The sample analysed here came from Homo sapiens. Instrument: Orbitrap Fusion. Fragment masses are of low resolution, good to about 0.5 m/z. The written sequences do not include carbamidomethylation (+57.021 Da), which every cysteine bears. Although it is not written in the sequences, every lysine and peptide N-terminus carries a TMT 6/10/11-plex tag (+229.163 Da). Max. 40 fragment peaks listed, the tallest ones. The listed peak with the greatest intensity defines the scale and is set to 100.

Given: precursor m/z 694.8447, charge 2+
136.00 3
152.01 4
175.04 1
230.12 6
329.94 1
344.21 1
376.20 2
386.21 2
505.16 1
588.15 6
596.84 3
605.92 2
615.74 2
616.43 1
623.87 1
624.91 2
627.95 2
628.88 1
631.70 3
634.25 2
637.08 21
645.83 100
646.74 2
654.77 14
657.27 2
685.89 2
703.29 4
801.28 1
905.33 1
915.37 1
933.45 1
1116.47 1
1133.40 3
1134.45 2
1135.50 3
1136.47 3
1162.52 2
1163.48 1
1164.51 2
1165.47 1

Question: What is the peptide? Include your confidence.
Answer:
- RSDS[Phospho]EEK | confident, 99%

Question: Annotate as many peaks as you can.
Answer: [(376.20, "y_1"), (588.15, "b_3"), (645.83, "prec-98(2+)"), (657.27, "b_4-98"), (685.89, "prec-18(2+)"), (703.29, "y_4-98"), (905.33, "y_6-98"), (915.37, "b_6-98")]

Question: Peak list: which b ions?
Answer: b3.

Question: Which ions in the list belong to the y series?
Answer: y1.